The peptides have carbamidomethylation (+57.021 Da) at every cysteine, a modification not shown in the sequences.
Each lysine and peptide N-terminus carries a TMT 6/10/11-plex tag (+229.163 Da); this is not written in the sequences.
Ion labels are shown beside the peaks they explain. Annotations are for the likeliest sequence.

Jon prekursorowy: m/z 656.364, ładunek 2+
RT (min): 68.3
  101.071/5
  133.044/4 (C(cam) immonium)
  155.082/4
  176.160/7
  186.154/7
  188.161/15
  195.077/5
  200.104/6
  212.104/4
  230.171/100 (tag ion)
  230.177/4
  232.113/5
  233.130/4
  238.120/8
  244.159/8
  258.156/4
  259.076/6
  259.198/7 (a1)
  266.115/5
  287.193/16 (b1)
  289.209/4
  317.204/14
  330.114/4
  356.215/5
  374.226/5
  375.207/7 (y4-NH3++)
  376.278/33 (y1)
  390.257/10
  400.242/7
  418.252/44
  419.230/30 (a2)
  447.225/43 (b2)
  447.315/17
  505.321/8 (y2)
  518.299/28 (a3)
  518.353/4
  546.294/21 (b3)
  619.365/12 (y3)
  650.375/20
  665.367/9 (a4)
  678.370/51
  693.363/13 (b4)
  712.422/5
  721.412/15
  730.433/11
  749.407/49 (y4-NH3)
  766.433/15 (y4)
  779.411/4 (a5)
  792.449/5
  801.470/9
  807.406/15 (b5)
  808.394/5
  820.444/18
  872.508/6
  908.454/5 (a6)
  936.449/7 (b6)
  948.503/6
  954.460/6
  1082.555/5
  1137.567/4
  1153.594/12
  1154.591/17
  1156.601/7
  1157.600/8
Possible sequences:
#1 GCVFNEK, 0.99
Formula: C52[13C]8H96N12[15N]2O16S
Intensity explained: 50%
From protein: Global transcriptional regulator CodY (codY, B8FRG7)
Position in protein: 97-103
Neutral mass: 1310.713 Da
Specificity: one end was not made by the enzyme
Order not shown by the fragments: none

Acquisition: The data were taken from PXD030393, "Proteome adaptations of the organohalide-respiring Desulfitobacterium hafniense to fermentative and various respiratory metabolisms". Source organism: Desulfitobacterium hafniense DCB-2. Sample details: strain: DCB-2; material: cells; extract: OFF-Gel peptide fraction; fraction: 07. Protease used: trypsin. Note that the data were acquired on Orbitrap Fusion Lumos with HCD fragmentation.